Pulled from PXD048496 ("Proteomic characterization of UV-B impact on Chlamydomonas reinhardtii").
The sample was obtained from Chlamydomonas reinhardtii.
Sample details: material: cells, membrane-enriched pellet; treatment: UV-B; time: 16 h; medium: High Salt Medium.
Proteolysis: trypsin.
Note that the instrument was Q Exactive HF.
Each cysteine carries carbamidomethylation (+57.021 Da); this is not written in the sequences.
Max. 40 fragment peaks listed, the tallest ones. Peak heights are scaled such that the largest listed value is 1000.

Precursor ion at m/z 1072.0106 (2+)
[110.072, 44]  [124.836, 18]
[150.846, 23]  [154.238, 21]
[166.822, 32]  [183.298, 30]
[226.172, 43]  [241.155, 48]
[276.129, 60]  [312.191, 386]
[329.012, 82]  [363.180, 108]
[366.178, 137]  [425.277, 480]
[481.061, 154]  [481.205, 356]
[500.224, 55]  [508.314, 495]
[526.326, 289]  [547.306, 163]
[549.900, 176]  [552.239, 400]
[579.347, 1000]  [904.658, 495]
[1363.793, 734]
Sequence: none found
Measured neutral mass: 2142.007 Da